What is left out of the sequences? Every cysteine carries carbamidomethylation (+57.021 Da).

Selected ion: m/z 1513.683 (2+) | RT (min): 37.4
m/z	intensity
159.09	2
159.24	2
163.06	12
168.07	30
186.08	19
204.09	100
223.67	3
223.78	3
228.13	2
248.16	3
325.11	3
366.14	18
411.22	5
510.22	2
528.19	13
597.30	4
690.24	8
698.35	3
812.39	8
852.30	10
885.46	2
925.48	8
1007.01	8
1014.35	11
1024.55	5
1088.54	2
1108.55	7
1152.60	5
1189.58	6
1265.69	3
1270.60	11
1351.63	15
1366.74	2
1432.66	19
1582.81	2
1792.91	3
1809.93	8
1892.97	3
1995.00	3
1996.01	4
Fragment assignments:
imm. W: 159.09
HexNAc-2H2O: 168.07
HexNAc-H2O: 186.08
HexNAc: 204.09
b2: 228.13
y2: 248.16
HexHexNAc: 366.14
y3: 411.22
Hex2HexNAc: 528.19
y4: 597.30
y5: 698.35
y6: 812.39
b8: 885.46
y7: 925.48
Y1^2: 1007.01
y8: 1024.55
Y2^2: 1108.55
y9: 1152.60
Y3^2: 1189.58
y10: 1265.69
Y4^2: 1270.60
Y5^2: 1351.63
y11: 1366.74
y13: 1582.81
Y0: 1809.93
Match: LN(+1216.42)DTTLQVLNTWYTK [fairly high, 90%]
PTMs: an N-glycan of composition HexNAc2Hex5 on N2; Elemental formula: C128H204N22O61; Share of listed intensity explained: 77%; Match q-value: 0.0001; Neutral mass: 3025.351 Da; Order not shown by the fragments: L1-N2, D3-T4, T14-K15

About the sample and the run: The enzyme used for digestion was trypsin. The fragments were produced by HCD.